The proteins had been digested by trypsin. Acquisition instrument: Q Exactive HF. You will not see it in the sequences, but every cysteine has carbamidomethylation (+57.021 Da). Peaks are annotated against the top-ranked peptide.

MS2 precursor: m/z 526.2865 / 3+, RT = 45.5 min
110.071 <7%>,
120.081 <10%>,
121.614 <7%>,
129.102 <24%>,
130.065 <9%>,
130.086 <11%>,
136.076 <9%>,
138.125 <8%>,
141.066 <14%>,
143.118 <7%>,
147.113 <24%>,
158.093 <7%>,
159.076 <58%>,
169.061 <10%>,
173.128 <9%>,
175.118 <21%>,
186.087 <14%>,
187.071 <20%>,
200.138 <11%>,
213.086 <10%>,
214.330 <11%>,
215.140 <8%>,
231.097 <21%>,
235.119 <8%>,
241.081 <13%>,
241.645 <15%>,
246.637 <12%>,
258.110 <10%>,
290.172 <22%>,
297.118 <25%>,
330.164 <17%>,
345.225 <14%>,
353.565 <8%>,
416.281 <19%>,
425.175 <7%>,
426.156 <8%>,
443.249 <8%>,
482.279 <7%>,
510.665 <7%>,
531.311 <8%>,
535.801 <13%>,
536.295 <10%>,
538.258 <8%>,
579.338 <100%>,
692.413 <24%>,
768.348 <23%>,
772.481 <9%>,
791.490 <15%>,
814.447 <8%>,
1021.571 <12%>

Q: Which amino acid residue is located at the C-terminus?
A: Arginine (R)

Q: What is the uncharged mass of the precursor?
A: From (m/z − 1.00728) × 3 we get 1575.838 Da.

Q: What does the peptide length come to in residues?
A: Number of residues: 14.

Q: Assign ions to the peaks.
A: 175.12 [y1 +R] | 345.23 [y3 +GL] | 482.28 [y4 +H] | 241.65 [y4^2] | 579.34 [y5 +P] | 290.17 [y5^2] | 692.41 [y6 +L] | 791.49 [y7 +V] | 1021.57 [y9 +TE] | 186.09 [b2 +QG] | 169.06 [b2-NH3] | 297.12 [b3-NH3] | 425.18 [b4-H2O] | 426.16 [b4-NH3] | 538.26 [b5-H2O] | 768.35 [b7-H2O] | 158.09 [a2] | 213.09 [TE-H2O internal] | 215.14 [IT internal] | 231.10 [TE internal] | 235.12 [PH internal] | 258.11 [QE internal] | 330.16 [TEV internal] | 443.25 [ITEV internal] | 110.07 [H immonium]

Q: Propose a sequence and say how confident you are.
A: QGQEITEVLPHGLR
Confidence: secure

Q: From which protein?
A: FAD/NAD(P)-binding domain-containing protein (ASPBRDRAFT_30847, A0A1L9UHM4), residues 510 to 523.

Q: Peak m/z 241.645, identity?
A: The m/z 241.645 peak is y4^2, meaning the last 4 residues (HGLR), charge 2+.

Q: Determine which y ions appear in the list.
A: y1, y3, y4, y5, y6, y7 and y9.

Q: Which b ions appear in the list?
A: b2.